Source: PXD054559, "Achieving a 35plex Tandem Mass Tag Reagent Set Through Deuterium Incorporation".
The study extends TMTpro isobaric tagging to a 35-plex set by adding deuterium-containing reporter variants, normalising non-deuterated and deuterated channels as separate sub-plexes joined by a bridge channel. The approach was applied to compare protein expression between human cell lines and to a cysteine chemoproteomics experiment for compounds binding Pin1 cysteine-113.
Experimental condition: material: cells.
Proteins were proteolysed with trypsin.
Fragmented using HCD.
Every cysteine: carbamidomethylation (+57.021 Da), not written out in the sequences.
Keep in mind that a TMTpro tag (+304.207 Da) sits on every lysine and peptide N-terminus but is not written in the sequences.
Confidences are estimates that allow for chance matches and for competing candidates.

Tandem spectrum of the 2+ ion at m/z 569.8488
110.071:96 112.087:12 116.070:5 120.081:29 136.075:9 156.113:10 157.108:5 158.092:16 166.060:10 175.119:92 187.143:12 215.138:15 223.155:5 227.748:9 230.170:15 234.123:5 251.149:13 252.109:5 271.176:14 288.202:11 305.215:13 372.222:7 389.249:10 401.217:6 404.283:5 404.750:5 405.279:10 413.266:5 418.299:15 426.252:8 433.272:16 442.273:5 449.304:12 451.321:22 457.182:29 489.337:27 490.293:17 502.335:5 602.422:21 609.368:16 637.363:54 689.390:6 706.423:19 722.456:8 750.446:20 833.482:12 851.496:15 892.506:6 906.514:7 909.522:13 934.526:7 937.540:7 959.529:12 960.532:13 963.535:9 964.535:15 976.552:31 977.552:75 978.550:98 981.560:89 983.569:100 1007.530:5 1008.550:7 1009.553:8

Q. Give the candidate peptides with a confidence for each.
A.
  QGFITLR | secure

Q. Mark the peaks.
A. y1 = 175.12; y2 = 288.20; y3 = 389.25; y4 = 502.34; y6 = 706.42; b1 = 433.27; b2 = 490.29; b3 = 637.36; b4 = 750.45; b5 = 851.50; y1-H2O = 157.11; y1-NH3 = 158.09; y2-NH3 = 271.18; y3-NH3 = 372.22; y6-NH3 = 689.39; b5-H2O = 833.48; a1 = 405.28; a3 = 609.37; a4 = 722.46; immonium R-NH3 = 112.09; immonium F = 120.08; tag ion = 305.22

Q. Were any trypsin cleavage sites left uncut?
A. Zero missed sites.

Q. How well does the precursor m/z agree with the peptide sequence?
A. Calculation gives m/z 569.8488, hence an error of 0.0 ppm.

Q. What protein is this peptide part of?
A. Midasin (MDN1, Q9NU22), residues 1267 to 1273.